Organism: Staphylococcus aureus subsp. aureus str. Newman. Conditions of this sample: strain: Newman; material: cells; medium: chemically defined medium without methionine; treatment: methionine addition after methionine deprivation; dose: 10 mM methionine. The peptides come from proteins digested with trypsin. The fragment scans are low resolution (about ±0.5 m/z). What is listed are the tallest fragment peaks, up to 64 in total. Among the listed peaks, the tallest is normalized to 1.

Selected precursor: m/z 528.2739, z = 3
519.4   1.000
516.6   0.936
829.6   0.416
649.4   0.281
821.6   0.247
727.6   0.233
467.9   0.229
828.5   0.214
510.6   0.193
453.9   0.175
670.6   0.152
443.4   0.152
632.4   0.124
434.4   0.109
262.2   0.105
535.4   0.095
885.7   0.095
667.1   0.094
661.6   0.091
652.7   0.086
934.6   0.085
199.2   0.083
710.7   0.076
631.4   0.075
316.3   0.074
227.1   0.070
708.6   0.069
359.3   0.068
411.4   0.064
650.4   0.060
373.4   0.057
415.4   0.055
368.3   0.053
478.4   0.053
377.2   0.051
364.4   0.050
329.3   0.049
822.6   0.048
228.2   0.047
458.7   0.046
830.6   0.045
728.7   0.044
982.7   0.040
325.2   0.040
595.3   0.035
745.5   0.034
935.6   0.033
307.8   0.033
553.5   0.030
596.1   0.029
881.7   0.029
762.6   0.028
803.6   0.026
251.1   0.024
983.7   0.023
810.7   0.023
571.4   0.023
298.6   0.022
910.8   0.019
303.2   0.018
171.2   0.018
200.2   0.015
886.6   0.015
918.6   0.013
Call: YSDKITLLNGTDSR (99%)
Mods: none
Elemental formula: C67H111N19O25
Calculated monoisotopic mass: 1581.7999 Da
Intensity explained: 30%
Bond coverage: 8 of 13
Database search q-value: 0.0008
Source protein: Uncharacterized hydrolase SAV2581 (SAV2581, Q99R57)
Precursor neutral mass: 1581.800 Da
Residues the ladder does not order: D3-T6, T11-D12, S13-R14
Ion assignments: y2 (262.2), y3-H2O (359.3), b7++ (411.4), b8++ (467.9), y4 (478.4), y5 (535.4), b10++ (553.5), y6-H2O (631.4), y6-NH3 (632.4), y6 (649.4), y6 13C (650.4), b12-H2O++ (652.7), b12++ (661.6), y12++ (667.1), b6 (708.6), y13++ (710.7), y7 (762.6), b7 (821.6), b7 13C (822.6), b8 (934.6), b8 13C (935.6)